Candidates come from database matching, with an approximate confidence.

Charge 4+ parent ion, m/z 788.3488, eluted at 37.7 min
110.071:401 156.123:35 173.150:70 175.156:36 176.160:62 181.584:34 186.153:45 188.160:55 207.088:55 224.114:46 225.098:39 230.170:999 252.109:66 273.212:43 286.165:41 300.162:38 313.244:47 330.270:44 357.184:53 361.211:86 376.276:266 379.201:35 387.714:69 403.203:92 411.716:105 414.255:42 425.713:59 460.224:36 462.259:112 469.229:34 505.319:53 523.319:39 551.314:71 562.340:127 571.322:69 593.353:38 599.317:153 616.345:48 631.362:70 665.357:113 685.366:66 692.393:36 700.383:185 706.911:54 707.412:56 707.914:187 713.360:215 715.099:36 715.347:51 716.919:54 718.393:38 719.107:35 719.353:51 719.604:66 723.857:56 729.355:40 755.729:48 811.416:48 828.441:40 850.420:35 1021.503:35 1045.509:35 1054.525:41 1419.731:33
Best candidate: (+229.16)-MTHNHS(+79.97)NNNNDNM(+15.99)K(+229.16)QSS(+79.97)GEK(+229.16) (confidence 80%); else (+229.16)-MTHNHS(+79.97)NNNNDNM(+15.99)K(+229.16)QS(+79.97)SGEK(+229.16) (confidence 10%); else (+229.16)-MTHNHSNNNNDNM(+15.99)K(+229.16)QS(+79.97)S(+79.97)GEK(+229.16) (confidence 10%)
Protein: phosphoinositide 5-phosphatase (PF3D7_0705500, Q8IC15) | Position in protein: 443-462 | Species: Plasmodium falciparum
Explained peaks for the leading candidate: {"Imm-H": 110.071, "tag ion": 230.170, "b3(2+)": 300.162, "b4(2+)": 357.184, "b1": 361.211, "y1": 376.276, "b5(2+)": 425.713, "b6-H3PO4(2+)": 460.224, "b2": 462.259, "y2": 505.319, "y3": 562.340, "a3": 571.322, "b3": 599.317, "y4-H3PO4": 631.362, "a4": 685.366, "b4": 713.360, "y5-H3PO4": 718.393, "b5": 850.420}

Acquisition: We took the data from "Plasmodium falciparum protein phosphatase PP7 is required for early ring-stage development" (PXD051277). Sampled organism(s): Plasmodium falciparum 3D7. Recorded for this sample: strain: 3D7 DiCre PP7-HA:loxP; material: schizonts (saponin-lysed parasite pellet); medium: RPMI 1640 with Albumax II in human erythrocytes; extract: SMOAC phosphopeptide enrichment, basic reversed-phase fractionation; tmt channels: vehicle (DMSO) vs rapamycin-induced PP7 disruption, 5 each; fraction: fraction 4. Protein cleavage by trypsin. Acquisition: HCD on Orbitrap Eclipse.